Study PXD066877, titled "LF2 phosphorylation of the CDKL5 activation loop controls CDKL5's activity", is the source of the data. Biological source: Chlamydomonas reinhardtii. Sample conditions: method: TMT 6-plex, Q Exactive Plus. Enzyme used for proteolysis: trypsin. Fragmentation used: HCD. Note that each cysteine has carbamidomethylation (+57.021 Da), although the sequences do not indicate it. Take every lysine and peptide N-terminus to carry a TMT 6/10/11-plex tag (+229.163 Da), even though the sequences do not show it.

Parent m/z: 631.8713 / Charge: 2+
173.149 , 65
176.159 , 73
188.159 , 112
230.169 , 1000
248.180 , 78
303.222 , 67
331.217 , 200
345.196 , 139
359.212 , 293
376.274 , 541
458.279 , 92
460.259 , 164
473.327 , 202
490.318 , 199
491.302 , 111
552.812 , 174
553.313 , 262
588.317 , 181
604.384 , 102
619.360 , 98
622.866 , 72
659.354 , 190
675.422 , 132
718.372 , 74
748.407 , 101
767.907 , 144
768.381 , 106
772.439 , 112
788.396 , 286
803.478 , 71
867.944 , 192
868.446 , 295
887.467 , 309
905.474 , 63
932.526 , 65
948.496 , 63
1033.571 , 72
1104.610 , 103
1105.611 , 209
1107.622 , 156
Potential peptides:
1) TEQAIDK, probability 99%
Monoisotopic mass: 1261.7284 Da
Error: -0.2 ppm
Cleavages seen: 6 of 6
Observed mass: 1261.728 Da
Identified fragments: tag ion at 230.169 | a1 at 303.222 | b1 at 331.217 | y1 at 376.274 | b2 at 460.259 | y2 at 491.302 | b3 at 588.317 | y3 at 604.384 | p-H2O 2+ at 622.866 | b4 at 659.354 | y4 at 675.422 | b5 at 772.439 | y5 at 803.478 | b6 at 887.467 | y6 at 932.526
Another precursor seems to contribute: EVGGTDTVREEGGK (3+, m/z 631.34): b2 at 458.279 | y3 at 490.318 | y4 at 619.360 | y5 at 748.407 | b6 at 788.396